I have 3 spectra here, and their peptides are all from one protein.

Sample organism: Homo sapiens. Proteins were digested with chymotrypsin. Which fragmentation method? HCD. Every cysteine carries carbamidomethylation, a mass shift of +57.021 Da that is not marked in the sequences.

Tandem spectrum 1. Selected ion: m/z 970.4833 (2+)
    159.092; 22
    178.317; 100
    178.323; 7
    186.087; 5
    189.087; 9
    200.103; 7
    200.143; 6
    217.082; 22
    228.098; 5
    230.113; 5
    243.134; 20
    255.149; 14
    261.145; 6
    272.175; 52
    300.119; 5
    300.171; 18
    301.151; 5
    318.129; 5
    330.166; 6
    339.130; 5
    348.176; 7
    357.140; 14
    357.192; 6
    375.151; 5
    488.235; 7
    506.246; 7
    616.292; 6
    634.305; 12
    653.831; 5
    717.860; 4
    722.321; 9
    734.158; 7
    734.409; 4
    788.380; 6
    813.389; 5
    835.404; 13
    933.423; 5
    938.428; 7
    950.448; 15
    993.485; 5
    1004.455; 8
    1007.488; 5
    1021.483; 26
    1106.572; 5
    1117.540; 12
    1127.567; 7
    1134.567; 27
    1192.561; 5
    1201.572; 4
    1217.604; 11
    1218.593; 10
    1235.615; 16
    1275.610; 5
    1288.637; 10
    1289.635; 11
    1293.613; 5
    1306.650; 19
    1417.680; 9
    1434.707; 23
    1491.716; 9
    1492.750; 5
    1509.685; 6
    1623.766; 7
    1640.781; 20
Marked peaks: 261.145 [y2 +EL], 348.176 [y3 +S], 506.246 [y5 +GT], 634.305 [y6 +Q], 1127.567 [y11], 1640.781 [y16], 300.171 [b2 +WL], 357.192 [b3 +G], 813.389 [b7], 950.448 [b8 +H], 1021.483 [b9 +A], 1134.567 [b10 +L], 1235.615 [b11 +T], 1306.650 [b12 +A], 653.831 [b12++], 1434.707 [b13 +Q], 717.860 [b13++], 243.134 [y2-H2O], 330.166 [y3-H2O], 488.235 [y5-H2O], 616.292 [y6-H2O], 788.380 [y8-H2O], 1623.766 [y16-NH3], 933.423 [b8-NH3], 1004.455 [b9-NH3], 1117.540 [b10-NH3], 1217.604 [b11-H2O], 1218.593 [b11-NH3], 1288.637 [b12-H2O], 1289.635 [b12-NH3], 1417.680 [b13-NH3], 272.175 [a2], 993.485 [a9], 1106.572 [a10], 186.087 [int. QG], 189.087 [int. TS], 200.103 [int. AQ], 217.082 [int. SE], 300.119 [int. TSE-H2O], 301.151 [int. TAQ], 318.129 [int. TSE], 375.151 [int. GTSE], 159.092 [imm(W)]
Sequence: WLGNDNIHALTAQGTSEL
Chance of being right: 99%
Other contenders: n/a

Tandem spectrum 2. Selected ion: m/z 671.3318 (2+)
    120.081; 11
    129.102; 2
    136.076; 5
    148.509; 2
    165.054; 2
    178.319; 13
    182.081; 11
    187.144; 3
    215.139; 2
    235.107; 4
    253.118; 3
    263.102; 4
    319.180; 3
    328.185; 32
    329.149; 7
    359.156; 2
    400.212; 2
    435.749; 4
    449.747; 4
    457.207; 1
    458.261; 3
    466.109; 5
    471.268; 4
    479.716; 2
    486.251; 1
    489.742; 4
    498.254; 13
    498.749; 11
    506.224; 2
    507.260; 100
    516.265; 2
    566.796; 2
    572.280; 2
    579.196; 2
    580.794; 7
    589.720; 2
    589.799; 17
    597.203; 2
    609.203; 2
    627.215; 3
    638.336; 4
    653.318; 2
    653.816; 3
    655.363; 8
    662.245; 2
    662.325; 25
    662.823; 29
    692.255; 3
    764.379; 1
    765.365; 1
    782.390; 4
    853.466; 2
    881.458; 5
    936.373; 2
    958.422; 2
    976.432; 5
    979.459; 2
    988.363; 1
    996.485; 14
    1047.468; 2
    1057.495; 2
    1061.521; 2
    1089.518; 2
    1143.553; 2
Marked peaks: 182.081 [y1 +Y], 329.149 [y2 +F], 1057.495 [y9], 655.363 [b5], 328.185 [b5++], 400.212 [b7++ +GS], 449.747 [b8++ +V], 507.260 [b9++ +D], 580.794 [b10++ +F], 638.336 [b5-NH3], 319.180 [b5-H2O++], 782.390 [b7-NH3], 881.458 [b8-NH3], 996.485 [b9-NH3], 498.254 [b9-H2O++], 498.749 [b9-NH3++], 1143.553 [b10-NH3], 572.280 [b10-NH3++], 662.325 [parent-H2O++], 662.823 [parent-NH3++], 235.107 [int. DF-CO], 263.102 [int. DF], 359.156 [int. VDGS], 120.081 [imm(F)], 136.076 [imm(Y)]
Sequence: QRRVDGSVDFY
Chance of being right: 99%
Other contenders: n/a

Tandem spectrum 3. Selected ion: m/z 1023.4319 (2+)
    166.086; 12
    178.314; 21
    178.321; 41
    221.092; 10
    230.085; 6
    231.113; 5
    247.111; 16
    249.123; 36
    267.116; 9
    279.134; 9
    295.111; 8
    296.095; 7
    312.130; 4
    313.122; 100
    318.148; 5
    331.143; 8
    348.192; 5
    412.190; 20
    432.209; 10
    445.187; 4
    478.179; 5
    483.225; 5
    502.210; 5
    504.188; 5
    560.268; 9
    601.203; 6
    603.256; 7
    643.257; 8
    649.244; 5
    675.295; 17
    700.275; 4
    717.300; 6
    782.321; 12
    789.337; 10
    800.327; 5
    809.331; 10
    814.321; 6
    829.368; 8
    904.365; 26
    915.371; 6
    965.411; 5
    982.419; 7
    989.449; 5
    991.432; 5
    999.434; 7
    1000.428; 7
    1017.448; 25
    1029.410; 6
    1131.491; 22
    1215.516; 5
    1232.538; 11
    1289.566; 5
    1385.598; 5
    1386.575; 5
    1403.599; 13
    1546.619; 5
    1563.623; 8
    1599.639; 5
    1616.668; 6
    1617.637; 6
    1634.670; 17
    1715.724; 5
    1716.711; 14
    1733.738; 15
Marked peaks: 166.086 [y1 +F], 313.122 [y2 +M[+15.9949]], 412.190 [y3 +V], 483.225 [y4 +A], 643.257 [y5 +C], 814.321 [y7 +GN], 915.371 [y8 +T], 1029.410 [y9 +N], 432.209 [b4], 560.268 [b5 +Q], 675.295 [b6 +D], 789.337 [b7 +N], 904.365 [b8 +D], 1017.448 [b9 +L], 1131.491 [b10 +N], 1232.538 [b11 +T], 1289.566 [b12 +G], 1403.599 [b13 +N], 1563.623 [b14 +C], 782.321 [b14++], 1634.670 [b15 +A], 1733.738 [b16 +V], 249.123 [y2-CH4SO], 295.111 [y2-H2O], 348.192 [y3-CH4SO], 965.411 [y9-CH4SO], 999.434 [b9-H2O], 1000.428 [b9-NH3], 1215.516 [b11-NH3], 1385.598 [b13-H2O], 1386.575 [b13-NH3], 1546.619 [b14-NH3], 1616.668 [b15-H2O], 1617.637 [b15-NH3], 809.331 [b15-NH3++], 1715.724 [b16-H2O], 1716.711 [b16-NH3], 989.449 [a9], 991.432 [parent-CH4SO++], 247.111 [int. VM[+15.9949]], 318.148 [int. AVM[+15.9949]], 331.143 [int. CAV], 445.187 [int. NCAV], 478.179 [int. CAVM[+15.9949]]
Sequence: STKDQDNDLNTGNCAVM[+15.9949]F
Chance of being right: 99%
Other contenders: n/a

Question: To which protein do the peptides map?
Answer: Ficolin-2 (FCN2, Q15485).

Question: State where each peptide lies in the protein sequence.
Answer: QRRVDGSVDFY (146-156), WLGNDNIHALTAQGTSEL (174-191), STKDQDNDLNTGNCAVMF (244-261).

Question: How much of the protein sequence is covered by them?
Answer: 47/313 residues (15%).